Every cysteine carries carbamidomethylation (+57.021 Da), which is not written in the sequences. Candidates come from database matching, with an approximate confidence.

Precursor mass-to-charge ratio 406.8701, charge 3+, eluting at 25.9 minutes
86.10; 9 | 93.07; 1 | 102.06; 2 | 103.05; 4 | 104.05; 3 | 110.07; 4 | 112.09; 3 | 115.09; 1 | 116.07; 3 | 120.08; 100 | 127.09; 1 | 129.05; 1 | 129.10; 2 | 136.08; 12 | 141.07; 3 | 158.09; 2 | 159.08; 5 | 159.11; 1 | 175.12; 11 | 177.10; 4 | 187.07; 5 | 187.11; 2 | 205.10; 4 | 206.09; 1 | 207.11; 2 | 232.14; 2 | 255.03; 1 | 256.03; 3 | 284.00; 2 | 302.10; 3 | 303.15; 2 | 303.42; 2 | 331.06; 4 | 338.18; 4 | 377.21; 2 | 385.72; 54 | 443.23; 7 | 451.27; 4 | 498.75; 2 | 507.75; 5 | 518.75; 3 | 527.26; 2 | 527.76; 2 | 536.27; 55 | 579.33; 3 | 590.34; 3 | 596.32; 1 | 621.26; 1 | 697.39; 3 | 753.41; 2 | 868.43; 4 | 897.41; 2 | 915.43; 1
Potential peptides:
1. FGEDYRIYR (almost certain, 99%)
Modifications: none | Molecular formula: C56H79N15O16 | Calculated monoisotopic mass: 1217.5829 Da | Backbone bonds with an ion: 7 of 8 | Protein: Uncharacterized protein (NITINOP_0817, A0A0S4KR50)
Peaks accounted for: {"imm L/I": 86.10, "imm E": 102.06, "imm R-NH3": 112.09, "imm F": 120.08, "imm Y": 136.08, "y1-NH3": 158.09, "internal-GE-CO": 159.08, "y1": 175.12, "a2": 177.10, "internal-GE": 187.07, "b2": 205.10, "internal-GED": 302.10, "y2": 338.18, "y5-NH3 2+": 377.21, "y5 2+": 385.72, "y6 2+": 443.23, "y3": 451.27, "y7-H2O 2+": 498.75, "y7 2+": 507.75, "y8-H2O 2+": 527.26, "y8-NH3 2+": 527.76, "y8 2+": 536.27, "y4-NH3": 590.34, "internal-YRIY": 596.32, "y5-NH3": 753.41, "y6-NH3": 868.43}

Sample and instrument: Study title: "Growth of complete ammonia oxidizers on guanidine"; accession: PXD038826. Source species: Candidatus Nitrospira inopinata. The digest was prepared with trypsin. Instrument = Q Exactive HF; fragmentation = HCD.